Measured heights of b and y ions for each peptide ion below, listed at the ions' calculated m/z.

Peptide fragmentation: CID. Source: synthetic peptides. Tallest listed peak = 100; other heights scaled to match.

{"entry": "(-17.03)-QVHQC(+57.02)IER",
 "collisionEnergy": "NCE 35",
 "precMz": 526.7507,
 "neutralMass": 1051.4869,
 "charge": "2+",
 "peak_list": {"175.12": [14, "y1"], "304.16": [18, "y2"], "348.17": [46, "b3"], "353.17": [1, "y5 2+"], "375.17": [4, "b6 2+"], "417.25": [14, "y3"], "421.70": [100, "y6 2+"], "439.69": [4, "b7 2+"], "471.23": [3, "y7 2+"], "476.23": [45, "b4"], "577.28": [61, "y4"], "636.26": [14, "b5"], "705.33": [67, "y5"], "749.34": [12, "b6"], "842.39": [3, "y6"], "878.38": [22, "b7"]}}

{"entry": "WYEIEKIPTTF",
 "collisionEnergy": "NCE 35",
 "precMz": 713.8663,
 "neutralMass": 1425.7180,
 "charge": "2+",
 "peak_list": {"267.13": [14, "y2"], "350.15": [17, "b2"], "368.18": [2, "y3"], "465.23": [92, "y4"], "479.19": [22, "b3"], "530.28": [3, "b8 2+"], "578.32": [12, "y5"], "580.80": [4, "b9 2+"], "592.28": [14, "b4"], "620.83": [2, "y10 2+"], "631.33": [57, "b10 2+"], "706.41": [17, "y6"], "721.32": [4, "b5"], "835.46": [39, "y7"], "849.41": [10, "b6"], "948.54": [28, "y8"], "962.50": [100, "b7"], "1059.55": [5, "b8"], "1077.58": [40, "y9"], "1160.60": [13, "b9"], "1240.65": [3, "y10"], "1261.65": [3, "b10"]}}

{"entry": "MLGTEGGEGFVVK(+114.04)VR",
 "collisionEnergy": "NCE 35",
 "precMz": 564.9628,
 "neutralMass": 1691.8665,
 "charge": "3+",
 "peak_list": {"175.12": [2, "y1"], "245.13": [12, "b2"], "274.19": [7, "y2"], "302.15": [2, "b3"], "308.20": [10, "y4 2+"], "357.73": [9, "y5 2+"], "403.20": [2, "b4"], "431.27": [2, "y6 2+"], "459.78": [4, "y7 2+"], "516.33": [24, "y3"], "532.24": [5, "b5"], "552.81": [10, "y9 2+"], "581.32": [5, "y10 2+"], "589.27": [1, "b6"], "615.39": [35, "y4"], "646.29": [11, "b7"], "696.37": [8, "y12 2+"], "710.35": [2, "b13 2+"], "714.46": [15, "y5"], "724.88": [100, "y13 2+"], "775.33": [2, "b8"], "781.42": [34, "y14 2+"], "832.35": [7, "b9"], "861.53": [1, "y6"], "918.55": [2, "y7"], "979.42": [10, "b10"], "1078.49": [5, "b11"], "1177.56": [1, "b12"]}}